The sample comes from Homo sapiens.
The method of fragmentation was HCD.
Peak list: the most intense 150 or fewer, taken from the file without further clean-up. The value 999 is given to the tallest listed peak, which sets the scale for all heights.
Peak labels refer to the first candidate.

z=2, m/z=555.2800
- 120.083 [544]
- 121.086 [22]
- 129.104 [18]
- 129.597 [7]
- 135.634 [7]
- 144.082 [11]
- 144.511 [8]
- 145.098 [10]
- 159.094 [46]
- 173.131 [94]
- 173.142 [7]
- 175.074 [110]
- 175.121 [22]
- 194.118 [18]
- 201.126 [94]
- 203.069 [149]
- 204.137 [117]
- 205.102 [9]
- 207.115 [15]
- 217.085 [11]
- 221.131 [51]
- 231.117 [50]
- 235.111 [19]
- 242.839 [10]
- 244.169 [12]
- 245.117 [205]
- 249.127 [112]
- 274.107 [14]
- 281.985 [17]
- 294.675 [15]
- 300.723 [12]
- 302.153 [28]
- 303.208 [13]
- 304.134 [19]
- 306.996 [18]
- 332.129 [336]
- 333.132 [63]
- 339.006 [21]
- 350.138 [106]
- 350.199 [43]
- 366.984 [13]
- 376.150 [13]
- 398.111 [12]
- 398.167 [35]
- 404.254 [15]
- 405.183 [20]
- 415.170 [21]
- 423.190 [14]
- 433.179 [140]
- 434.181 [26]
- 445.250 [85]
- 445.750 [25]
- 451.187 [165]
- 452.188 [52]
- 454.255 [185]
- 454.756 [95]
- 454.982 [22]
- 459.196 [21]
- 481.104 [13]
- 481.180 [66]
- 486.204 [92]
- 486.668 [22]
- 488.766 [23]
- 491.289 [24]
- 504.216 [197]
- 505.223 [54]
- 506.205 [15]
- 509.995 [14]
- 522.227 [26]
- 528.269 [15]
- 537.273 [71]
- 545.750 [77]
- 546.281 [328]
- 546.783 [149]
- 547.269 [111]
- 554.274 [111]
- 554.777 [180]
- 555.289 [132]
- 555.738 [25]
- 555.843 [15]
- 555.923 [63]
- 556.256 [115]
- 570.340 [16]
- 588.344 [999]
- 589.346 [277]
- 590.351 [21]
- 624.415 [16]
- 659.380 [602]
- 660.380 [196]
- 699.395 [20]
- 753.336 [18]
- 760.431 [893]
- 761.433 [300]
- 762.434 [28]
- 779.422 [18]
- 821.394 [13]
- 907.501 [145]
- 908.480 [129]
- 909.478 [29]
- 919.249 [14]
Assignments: F immonium 120.083, F immonium 13C 121.086, y1-H2O 129.104, TV-CO internal 173.131, a2 175.074, TV internal 201.126, b2 203.069, y2 204.137, SF-CO internal 207.115, FT-CO internal 221.131, FT-H2O internal 231.117, SF internal 235.111, FT internal 249.127, y6(2+) 294.675, y3 303.208, b3-H2O 332.129, b3-H2O 13C 333.132, b3 350.138, y4 404.254, a4 423.190, b4-H2O 433.179, b4-H2O 13C 434.181, y9-H2O(2+) 445.250, y9-H2O(2+) 13C 445.750, b4 451.187, b4 13C 452.188, y9(2+) 454.255, y9(2+) 13C 454.756, y10-H2O(2+) 488.766, y5 491.289, b5-H2O 504.216, b5-H2O 13C 505.223, b5 522.227, p-H2O(2+) 546.281, p-H2O(2+) 13C 546.783, p(2+) 555.289, y6 588.344, y6 13C 589.346, y6 13C2 590.351, y7 659.380, y7 13C 660.380, y8 760.431, y8 13C 761.433, y8 13C2 762.434, y9 907.501
Leading candidate: N[Deamidated]SFTAPSTVGK
Match probability: 99%
Modifications: deamidation on N1 | Elemental formula: C48H76N12O18 | Explained intensity: 78% | Backbone bonds with an ion: 8 of 10 | Source protein: Poly(A)-specific ribonuclease PARN (PARN, O95453)